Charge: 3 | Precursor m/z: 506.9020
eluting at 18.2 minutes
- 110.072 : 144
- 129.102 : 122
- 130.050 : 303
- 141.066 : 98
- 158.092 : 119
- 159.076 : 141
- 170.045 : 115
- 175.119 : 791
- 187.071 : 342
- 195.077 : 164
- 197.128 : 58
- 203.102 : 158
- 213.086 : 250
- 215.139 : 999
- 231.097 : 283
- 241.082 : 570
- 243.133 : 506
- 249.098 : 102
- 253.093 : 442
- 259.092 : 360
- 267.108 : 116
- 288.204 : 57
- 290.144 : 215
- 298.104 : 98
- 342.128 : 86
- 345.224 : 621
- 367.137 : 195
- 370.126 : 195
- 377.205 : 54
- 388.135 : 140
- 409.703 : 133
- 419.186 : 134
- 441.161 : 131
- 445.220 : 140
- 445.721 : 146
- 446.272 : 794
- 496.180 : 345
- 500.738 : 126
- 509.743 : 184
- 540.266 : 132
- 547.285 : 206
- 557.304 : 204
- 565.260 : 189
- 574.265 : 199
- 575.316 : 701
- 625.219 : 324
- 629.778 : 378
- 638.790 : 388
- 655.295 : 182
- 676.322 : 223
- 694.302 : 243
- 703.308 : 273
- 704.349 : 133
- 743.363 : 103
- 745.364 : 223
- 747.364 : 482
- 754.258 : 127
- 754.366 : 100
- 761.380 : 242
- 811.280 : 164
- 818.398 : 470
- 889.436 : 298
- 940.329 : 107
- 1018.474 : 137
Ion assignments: 175.119 is y1 | 290.144 is y2 | 419.186 is y3 | 547.285 is y4 | 676.322 is y5 | 747.364 is y6 | 818.398 is y7 | 409.703 is y7(2+) | 889.436 is y8 | 445.220 is y8(2+) | 1018.474 is y9 | 509.743 is y9(2+) | 574.265 is y10(2+) | 638.790 is y11(2+) | 703.308 is y12(2+) | 243.133 is b2 | 158.092 is y1-17 | 500.738 is y9-18(2+) | 565.260 is y10-18(2+) | 629.778 is y11-18(2+) | 694.302 is y12-18(2+) | 215.139 is a2 | 231.097 is int(EE-28) | 241.082 is int(EE-18) | 259.092 is int(EE) | 370.126 is int(EEE-18) | 388.135 is int(EEE) | 445.721 is y8(2+) isotope
Suggested sequence: LEEEEAAAEKEDR 99%
Calculated mass: 1517.6845 Da; Share of listed intensity explained: 53%; Taxon: Homo sapiens; Observed mass: 1517.684 Da
Further peaks fit a co-eluting peptide: DHNEEEGEETGLR (3+), giving 253.093 is b2 | 288.204 is y2 | 345.224 is y3 | 367.137 is b3 | 446.272 is y4 | 496.180 is b4 | 575.316 is y5 | 625.219 is b5 | 754.258 is b6 | 761.380 is y7 | 811.280 is b7 | 940.329 is b8

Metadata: Sample source (organism): Homo sapiens. Experimental condition: material: peripheral blood mononuclear cell nuclear extract; treatment: none (nuclear proteome); extract: nuclear extract, FASP digest; method: label-free, SAX fractionation; fraction: SAX pH 3. Protease used: trypsin. Precursors were fragmented using HCD.